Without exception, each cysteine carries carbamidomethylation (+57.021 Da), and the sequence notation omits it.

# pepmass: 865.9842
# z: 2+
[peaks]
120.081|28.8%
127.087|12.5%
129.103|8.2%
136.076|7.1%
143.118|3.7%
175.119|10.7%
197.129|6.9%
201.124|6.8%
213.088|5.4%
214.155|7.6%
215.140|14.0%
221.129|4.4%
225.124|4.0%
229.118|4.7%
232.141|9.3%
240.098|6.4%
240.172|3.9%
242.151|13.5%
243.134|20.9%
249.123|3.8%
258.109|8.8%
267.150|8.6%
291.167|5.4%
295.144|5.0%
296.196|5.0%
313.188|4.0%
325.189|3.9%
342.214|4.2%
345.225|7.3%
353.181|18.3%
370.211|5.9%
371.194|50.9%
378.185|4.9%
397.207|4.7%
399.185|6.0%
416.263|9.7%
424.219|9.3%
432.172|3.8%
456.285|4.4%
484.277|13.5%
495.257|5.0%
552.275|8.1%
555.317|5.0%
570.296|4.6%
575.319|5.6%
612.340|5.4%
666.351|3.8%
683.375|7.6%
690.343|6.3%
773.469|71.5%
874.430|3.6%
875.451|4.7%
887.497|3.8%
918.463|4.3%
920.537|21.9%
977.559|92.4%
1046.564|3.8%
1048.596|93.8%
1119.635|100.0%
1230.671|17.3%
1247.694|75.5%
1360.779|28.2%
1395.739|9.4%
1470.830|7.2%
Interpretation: LEQLQAAGFPFLALGR
Assignment confidence: very strong
Precursor error: +1.3 ppm
Intensity explained: 79%
Backbone bonds with an ion: 12 of 15
Precursor neutral mass: 1729.954 Da
Interpreted peaks:
175.119,y1
232.141,y2
345.225,y3
416.263,y4
773.469,y7
920.537,y8
977.559,y9
1048.596,y10
1119.635,y11
1247.694,y12
1360.779,y13
243.134,b2
371.194,b3
484.277,b4
612.340,b5
683.375,b6
1230.671,y12-NH3
225.124,b2-H2O
353.181,b3-H2O
666.351,b6-NH3
215.140,a2
456.285,a4
214.155,int QL-CO
240.098,int EQ-H2O
242.151,int QL
258.109,int EQ
313.188,int LQA
370.211,int QLQ
120.081,F immonium

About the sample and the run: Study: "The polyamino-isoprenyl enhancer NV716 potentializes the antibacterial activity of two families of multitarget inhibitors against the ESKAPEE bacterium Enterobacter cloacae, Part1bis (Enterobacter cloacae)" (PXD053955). Sample species: Enterobacter cloacae. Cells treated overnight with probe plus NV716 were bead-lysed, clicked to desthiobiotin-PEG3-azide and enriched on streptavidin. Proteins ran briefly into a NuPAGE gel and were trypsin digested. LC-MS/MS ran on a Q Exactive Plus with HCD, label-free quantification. Experimental condition: strain: ATCC 23355; material: cell lysate; extract: streptavidin enrichment of click-labelled proteins. Cleaved with trypsin. MS instrument: Q Exactive Plus. Fragment m/z values are singly charged equivalents where a charge could be assigned, and as recorded otherwise.